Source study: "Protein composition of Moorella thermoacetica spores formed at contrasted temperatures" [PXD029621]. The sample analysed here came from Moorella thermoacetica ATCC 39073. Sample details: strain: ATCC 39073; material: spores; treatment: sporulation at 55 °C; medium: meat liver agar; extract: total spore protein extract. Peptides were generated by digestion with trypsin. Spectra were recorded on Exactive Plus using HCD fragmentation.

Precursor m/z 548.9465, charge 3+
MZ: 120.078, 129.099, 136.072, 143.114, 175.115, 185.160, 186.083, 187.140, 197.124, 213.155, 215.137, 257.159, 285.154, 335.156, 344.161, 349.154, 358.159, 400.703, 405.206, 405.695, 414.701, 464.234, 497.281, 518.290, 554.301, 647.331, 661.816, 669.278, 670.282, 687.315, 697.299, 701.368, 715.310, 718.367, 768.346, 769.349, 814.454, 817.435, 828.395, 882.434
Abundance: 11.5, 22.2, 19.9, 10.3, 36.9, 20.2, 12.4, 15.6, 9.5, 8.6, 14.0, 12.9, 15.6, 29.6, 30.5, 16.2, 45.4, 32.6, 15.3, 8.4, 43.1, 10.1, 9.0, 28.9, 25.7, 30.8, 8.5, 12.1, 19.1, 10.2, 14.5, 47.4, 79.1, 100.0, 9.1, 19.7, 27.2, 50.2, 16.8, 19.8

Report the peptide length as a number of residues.
Number of residues: 13.

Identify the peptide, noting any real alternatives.
EYREHLVAELTER
Est. probability: 0.90

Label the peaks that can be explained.
215.137 -> int. LT; 349.154 -> b(5)-H2O(2+); 358.159 -> b(5)(2+); 405.206 -> y(3); 405.695 -> b(6)-H2O(2+); 414.701 -> b(6)(2+); 464.234 -> b(7)(2+); 518.290 -> y(4); 647.331 -> y(5); 687.315 -> a(5); 697.299 -> b(5)-H2O; 715.310 -> b(5); 718.367 -> y(6); 817.435 -> y(7); 828.395 -> b(6)
Likely co-fragmented peptide: GGAVIFGPQPR/2 at m/z 549.81, with 285.154 -> b(4); 497.281 -> y(4); 554.301 -> y(5); 701.368 -> y(6); 814.454 -> y(7)